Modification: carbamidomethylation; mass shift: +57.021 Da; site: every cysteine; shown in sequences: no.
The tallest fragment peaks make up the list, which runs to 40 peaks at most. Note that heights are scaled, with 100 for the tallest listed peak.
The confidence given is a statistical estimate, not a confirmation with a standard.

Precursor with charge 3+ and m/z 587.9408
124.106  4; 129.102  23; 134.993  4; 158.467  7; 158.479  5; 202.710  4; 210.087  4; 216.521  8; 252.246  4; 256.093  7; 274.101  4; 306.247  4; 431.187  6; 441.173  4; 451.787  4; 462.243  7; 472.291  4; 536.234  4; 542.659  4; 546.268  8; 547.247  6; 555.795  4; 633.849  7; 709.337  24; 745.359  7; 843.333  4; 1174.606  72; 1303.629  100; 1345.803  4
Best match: DGTANPDSQNDKLMQK [tentative, 60%]
Precursor neutral mass: 1760.801 Da
Interpreted peaks: y_1-H2O+ (129.102), b_3-H2O+ (256.093), b_3+ (274.101), b_5-H2O+ (441.173), y_12++ (709.337), y_11+ (1303.629)

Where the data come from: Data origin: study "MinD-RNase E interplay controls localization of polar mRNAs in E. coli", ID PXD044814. Species: Escherichia coli. Minicells purified and lysed; anti-GFP pull-down of MS2-GFP-bound mRNA-protein complexes; on-bead trypsin digestion, C18 stage tips; nano-UPLC (Easy-nLC1000) 240-min gradient on Q Exactive Plus, HCD; MaxQuant/Perseus analysis. Conditions of this sample: strain: chi1488 (minicell-producing); material: minicells (cell poles); extract: anti-GFP pull-down of MS2-GFP-bound RNA, on-bead tryptic digest. The enzyme used for digestion was trypsin. Spectrometer: Q Exactive Plus. The software merged each recognised isotope cluster into one peak at charge 1.